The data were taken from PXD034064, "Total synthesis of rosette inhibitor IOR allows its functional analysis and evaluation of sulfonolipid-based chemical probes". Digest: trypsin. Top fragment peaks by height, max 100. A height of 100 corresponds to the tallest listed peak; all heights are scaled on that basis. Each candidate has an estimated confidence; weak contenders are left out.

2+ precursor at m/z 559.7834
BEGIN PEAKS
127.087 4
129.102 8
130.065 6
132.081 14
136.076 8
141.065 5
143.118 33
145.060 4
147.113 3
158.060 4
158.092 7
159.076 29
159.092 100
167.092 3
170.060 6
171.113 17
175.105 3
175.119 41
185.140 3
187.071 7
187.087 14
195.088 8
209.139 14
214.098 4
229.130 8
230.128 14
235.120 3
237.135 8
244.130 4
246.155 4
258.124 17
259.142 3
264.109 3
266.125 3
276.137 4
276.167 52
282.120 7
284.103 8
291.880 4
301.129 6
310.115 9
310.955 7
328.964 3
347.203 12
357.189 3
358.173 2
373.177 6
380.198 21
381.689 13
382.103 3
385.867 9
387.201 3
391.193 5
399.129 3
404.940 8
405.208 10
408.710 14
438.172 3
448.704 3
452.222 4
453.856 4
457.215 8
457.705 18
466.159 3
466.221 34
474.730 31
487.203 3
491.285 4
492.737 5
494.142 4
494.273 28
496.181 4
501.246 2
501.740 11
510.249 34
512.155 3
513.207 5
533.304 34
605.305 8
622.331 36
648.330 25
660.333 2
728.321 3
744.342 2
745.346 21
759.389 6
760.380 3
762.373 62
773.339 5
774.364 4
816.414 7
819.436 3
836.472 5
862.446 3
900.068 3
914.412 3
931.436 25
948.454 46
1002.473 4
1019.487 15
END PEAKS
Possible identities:
1. VAWNDKETR, almost certain
Modifications: none
Share of listed intensity explained: 56%
Organism: Salpingoeca rosetta
Residues whose order the peaks leave open: none
Marked peaks: 143.118 a2, 158.092 y1-NH3, 159.092 immonium W, 171.113 b2, 175.119 y1, 230.128 int(AW-CO), 244.130 int(DK), 258.124 int(AW), 259.142 y2-NH3, 276.167 y2, 301.129 int(WN), 357.189 b3, 358.173 int(NDK), 373.177 y6-NH3++, 381.689 y6++, 387.201 y3-H2O, 405.208 y3, 466.221 y7-NH3++, 474.730 y7++, 501.246 y8-H2O++, 501.740 y8-NH3++, 510.249 y8++, 533.304 y4, 648.330 y5, 745.346 y6-NH3, 762.373 y6, 948.454 y7, 1002.473 y8-NH3, 1019.487 y8